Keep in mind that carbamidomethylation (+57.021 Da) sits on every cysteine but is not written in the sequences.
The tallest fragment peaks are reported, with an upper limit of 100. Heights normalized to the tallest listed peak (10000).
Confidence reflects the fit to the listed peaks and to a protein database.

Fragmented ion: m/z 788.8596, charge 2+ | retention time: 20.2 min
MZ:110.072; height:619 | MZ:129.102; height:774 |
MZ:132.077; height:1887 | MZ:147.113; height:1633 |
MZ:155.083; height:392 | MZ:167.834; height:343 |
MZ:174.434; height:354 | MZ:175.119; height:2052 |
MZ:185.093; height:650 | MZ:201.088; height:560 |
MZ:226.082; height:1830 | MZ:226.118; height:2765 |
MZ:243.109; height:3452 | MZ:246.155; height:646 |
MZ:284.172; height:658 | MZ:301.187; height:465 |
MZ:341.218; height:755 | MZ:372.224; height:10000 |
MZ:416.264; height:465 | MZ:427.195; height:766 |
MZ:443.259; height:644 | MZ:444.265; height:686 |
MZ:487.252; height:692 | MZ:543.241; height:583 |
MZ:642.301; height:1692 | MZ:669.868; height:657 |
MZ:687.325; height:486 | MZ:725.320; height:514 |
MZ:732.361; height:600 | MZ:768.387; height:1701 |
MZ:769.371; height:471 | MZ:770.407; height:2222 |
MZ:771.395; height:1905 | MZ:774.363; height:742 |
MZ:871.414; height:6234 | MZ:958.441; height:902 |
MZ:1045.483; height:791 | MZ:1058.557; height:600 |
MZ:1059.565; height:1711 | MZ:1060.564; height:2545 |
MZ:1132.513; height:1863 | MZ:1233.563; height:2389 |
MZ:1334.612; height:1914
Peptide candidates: {"NQTTSSSPPSDNVDK": "99%"}
Mods: none | Monoisotopic mass: 1575.7013 Da | Error: +2.1 ppm | Backbone bonds with an ion: 8 of 14 | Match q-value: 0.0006 | Protein match: TRPM8 channel-associated factor 1 (Tcaf1, Q8BNE1)
Annotation:
  129.10 y1-H2O
  147.11 y1
  226.08 b2-NH3
  243.11 b2
  427.20 b4-H2O
  774.36 y7
  871.41 y8
  958.44 y9
  1045.48 y10
  1132.51 y11
  1233.56 y12
  1334.61 y13

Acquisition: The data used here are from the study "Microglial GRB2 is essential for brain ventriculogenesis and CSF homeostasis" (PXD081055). This sample is of Mus musculus origin. Sample conditions: material: whole brain; genotype: microglia-specific Grb2 knockout (Cx3cr1-Cre Grb2 fl/fl); health: hydrocephalus. The proteins underwent trypsin digestion. Recorded with HCD fragmentation (instrument: Q Exactive Plus).